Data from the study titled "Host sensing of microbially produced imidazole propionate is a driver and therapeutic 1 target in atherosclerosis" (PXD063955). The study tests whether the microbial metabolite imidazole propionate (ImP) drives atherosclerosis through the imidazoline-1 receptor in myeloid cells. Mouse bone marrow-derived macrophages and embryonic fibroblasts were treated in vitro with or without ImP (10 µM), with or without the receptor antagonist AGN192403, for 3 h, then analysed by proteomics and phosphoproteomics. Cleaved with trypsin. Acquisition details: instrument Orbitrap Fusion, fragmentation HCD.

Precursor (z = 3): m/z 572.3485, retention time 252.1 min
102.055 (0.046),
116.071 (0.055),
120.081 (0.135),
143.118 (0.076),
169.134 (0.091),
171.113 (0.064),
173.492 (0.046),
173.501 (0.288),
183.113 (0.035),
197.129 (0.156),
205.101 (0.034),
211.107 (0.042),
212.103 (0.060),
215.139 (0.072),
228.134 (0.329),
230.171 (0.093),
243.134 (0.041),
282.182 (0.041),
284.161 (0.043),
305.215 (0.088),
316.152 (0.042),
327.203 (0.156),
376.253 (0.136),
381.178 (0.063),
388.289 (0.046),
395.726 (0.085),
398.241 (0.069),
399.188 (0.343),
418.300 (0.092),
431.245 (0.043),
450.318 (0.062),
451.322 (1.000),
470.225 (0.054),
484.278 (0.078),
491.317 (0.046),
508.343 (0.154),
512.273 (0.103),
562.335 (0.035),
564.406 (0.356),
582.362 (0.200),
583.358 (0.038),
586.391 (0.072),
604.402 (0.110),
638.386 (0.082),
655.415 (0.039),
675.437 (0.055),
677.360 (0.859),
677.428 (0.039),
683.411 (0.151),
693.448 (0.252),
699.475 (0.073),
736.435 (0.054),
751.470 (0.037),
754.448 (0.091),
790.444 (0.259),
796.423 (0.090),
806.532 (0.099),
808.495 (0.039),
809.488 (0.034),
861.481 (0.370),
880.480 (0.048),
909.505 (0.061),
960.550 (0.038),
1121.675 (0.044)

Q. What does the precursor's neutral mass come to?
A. M = (m/z − 1.00728) × 3 = 1714.024 Da.

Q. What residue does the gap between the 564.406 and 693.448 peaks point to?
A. The two peaks differ by 129.042; this matches glutamate (E), residue mass 129.043.

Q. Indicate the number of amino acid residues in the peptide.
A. It contains 13 residues.

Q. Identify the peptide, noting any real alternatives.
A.
#1 LNVAPVSDIIEIK[TMTpro] 0.99

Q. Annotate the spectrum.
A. 102.055 -> imm(E) | 211.107 -> b2-NH3+ | 228.134 -> b2+ | 284.161 -> internal PVS | 305.215 -> tag ion | 316.152 -> internal SDI | 327.203 -> b3+ | 398.241 -> b4+ | 399.188 -> internal PVSD | 451.322 -> y1+ | 512.273 -> internal PVSDI | 564.406 -> y2+ | 675.437 -> y3-H2O+ | 693.448 -> y3+ | 796.423 -> b8+ | 806.532 -> y4+ | 909.505 -> b9+ | 1121.675 -> y7+